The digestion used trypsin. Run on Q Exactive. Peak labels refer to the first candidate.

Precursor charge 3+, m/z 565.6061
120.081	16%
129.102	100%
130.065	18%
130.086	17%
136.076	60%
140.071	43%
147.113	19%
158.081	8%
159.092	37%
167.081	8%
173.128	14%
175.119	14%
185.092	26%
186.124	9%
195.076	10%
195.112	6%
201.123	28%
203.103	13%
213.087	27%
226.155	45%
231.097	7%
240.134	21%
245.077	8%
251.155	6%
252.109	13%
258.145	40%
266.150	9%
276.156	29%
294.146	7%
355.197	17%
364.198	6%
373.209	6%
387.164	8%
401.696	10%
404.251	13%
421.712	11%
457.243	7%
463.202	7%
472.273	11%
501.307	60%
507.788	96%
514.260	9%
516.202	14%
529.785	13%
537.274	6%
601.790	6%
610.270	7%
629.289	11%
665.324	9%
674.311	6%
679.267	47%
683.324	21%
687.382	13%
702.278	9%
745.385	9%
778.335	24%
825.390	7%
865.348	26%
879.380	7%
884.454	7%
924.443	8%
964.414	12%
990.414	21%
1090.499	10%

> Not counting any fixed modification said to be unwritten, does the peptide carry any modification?
The answer is no.

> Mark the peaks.
y1-H2O (129.102); y1-NH3 (130.086); Y immonium (136.076); y1 (147.113); W immonium (159.092); a2 (203.103); b2-H2O (213.087); b2 (231.097); y4(2+) (251.155); y2-H2O (258.145); y2 (276.156); PKE internal (355.197); RDD internal (387.164); y3 (404.251); y4 (501.307); ERDD internal (516.202); y8(2+) (537.274); y9(2+) (601.790); y10(2+) (683.324); y5 (687.382); b8-H2O (990.414)

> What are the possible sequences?
ETVYERDDWPKEK
Posterior probability: 0.99

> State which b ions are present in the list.
b2.